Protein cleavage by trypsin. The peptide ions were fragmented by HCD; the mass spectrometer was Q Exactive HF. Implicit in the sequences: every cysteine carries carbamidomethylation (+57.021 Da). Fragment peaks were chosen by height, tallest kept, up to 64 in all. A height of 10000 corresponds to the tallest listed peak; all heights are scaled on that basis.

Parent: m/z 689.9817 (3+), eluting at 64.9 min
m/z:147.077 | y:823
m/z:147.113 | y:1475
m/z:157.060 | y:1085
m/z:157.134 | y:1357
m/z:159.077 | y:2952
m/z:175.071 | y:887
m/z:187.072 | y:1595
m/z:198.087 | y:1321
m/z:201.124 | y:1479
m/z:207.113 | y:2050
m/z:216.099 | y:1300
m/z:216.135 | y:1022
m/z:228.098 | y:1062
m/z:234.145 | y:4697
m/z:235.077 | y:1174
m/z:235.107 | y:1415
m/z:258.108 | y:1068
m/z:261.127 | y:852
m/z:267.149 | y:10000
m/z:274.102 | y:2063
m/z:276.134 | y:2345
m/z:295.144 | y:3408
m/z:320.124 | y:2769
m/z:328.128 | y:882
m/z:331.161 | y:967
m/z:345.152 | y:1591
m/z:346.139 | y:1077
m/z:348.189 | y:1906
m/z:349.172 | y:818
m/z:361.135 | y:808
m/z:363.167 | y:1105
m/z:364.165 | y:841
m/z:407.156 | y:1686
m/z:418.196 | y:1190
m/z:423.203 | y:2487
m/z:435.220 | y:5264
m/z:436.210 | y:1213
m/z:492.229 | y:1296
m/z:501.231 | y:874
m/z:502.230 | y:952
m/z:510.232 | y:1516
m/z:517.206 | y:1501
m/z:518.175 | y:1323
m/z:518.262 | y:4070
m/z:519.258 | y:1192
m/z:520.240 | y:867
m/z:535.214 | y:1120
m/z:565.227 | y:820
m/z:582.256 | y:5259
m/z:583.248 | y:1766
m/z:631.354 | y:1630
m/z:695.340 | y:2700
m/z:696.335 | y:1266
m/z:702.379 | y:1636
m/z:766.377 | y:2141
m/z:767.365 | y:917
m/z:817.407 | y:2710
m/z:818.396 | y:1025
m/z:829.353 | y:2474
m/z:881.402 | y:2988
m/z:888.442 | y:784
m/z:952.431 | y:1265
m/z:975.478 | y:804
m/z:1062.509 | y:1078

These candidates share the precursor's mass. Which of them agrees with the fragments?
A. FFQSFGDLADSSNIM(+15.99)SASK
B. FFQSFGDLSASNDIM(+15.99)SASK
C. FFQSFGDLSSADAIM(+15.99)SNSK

Option C.

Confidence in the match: confident
Marked peaks: 147.077 = internal-SS-CO, 147.113 = y1, 157.060 = internal-SS-H2O, 159.077 = internal-SA, 175.071 = internal-SS, 187.072 = internal-AD, 198.087 = internal-QS-H2O, 201.124 = internal-LS, 207.113 = internal-SF-CO, 216.099 = internal-QS, 216.135 = y2-H2O, 234.145 = y2, 235.077 = internal-M(+15.99)S, 235.107 = internal-SF, 258.108 = internal-ADA, 261.127 = internal-IM(+15.99), 267.149 = a2, 274.102 = internal-SAD, 276.134 = internal-FQ, 295.144 = b2, 320.124 = internal-FGD, 331.161 = y3-NH3, 348.189 = y3, 361.135 = internal-SSAD, 363.167 = internal-FQS, 407.156 = internal-SFGD, 418.196 = y4-NH3, 423.203 = b3, 435.220 = y4, 492.229 = b4-H2O, 510.232 = b4, 520.240 = y10²⁺, 565.227 = y5-NH3, 582.256 = y5, 695.340 = y6, 702.379 = y7-CH4SO, 766.377 = y7, 817.407 = y8-CH4SO, 829.353 = b7, 881.402 = y8, 888.442 = y9-CH4SO, 975.478 = y10-CH4SO, 1062.509 = y11-CH4SO